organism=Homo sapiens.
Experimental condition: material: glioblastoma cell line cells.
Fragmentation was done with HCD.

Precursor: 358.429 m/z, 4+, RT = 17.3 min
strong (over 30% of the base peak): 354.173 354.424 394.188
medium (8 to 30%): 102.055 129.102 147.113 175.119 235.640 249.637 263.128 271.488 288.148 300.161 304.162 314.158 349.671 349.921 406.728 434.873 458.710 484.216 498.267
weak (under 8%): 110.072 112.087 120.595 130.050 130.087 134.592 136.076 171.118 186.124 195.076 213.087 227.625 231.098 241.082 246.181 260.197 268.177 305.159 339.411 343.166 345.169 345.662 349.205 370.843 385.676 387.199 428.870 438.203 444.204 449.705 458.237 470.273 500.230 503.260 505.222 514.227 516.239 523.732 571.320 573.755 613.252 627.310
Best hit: KRTEEPDRDER, probability 0.90
Modifications: none
Calculated mass: 1429.6910 Da
Bonds covered: 8 of 10
Protein match: Luc7-like protein 3 (LUC7L3, O95232)
Residues: 236-246
Protein's organism: Homo sapiens
Measured neutral mass: 1429.687 Da
Residues whose order the peaks leave open: T3-E4, R8-D9
Annotation: parent-17^4+ 354.173, parent-17^4+ iso1 354.424, y6^2+ 394.188, y2 304.162, y10^3+ 434.873, imm(E) 102.055, b5-17^2+ 314.158, b4-17 498.267, int. PDRD 484.216, y1 175.119, y7^2+ 458.710, b4-17^2+ 249.637, y4^2+ 288.148, y6^3+ 263.128, y5^2+ 345.662, imm(R-17) 112.087, b2-17 268.177, int. TE 231.098, y9^2+ 573.755, int. PD 213.087, y7-18^2+ 449.705, y6-17^2+ 385.676, b5-17 627.310, int. RTEE 516.239, y8-18^2+ 514.227, b2-17^2+ 134.592, int. RTE 387.199